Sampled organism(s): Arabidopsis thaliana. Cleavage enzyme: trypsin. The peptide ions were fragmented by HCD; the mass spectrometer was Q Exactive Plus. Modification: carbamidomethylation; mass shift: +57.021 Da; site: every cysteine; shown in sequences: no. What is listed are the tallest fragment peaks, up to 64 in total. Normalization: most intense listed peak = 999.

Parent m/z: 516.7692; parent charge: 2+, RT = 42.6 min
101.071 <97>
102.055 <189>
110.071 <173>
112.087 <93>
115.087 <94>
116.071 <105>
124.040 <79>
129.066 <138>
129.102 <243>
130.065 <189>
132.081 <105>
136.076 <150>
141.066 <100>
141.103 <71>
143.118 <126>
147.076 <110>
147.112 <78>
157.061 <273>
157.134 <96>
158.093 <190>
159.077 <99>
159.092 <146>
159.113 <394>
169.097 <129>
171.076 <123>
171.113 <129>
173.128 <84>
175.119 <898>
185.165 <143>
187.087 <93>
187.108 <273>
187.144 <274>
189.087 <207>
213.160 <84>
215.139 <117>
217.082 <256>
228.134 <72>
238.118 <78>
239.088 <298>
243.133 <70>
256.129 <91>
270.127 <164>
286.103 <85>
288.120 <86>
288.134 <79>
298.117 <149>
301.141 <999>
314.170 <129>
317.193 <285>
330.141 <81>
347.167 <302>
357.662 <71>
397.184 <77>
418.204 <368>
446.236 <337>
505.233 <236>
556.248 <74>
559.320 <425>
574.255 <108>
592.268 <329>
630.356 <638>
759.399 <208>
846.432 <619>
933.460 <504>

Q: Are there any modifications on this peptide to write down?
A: None.

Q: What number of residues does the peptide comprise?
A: The peptide is 10 residues long.

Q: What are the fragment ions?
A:
  175.119 y1
  317.193 y3
  446.236 y4
  559.320 y5
  630.356 y6
  759.399 y7
  846.432 y8
  933.460 y9
  187.108 b2
  158.093 y1-NH3
  169.097 b2-H2O
  256.129 b3-H2O
  159.113 a2
  288.120 internal-SEA
  314.170 internal-EAL
  102.055 E immonium
  112.087 R-NH3 immonium

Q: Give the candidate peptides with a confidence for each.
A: VSSEALEAAR, secure, 99%

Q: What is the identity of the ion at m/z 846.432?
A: You are looking at y8 at m/z 846.432, which corresponds to the last 8 residues (SEALEAAR), charge 1+.

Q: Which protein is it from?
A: Large ribosomal subunit protein uL16x (RPL10C, Q93W22), residues 60 to 69 (shared; other genes: 5).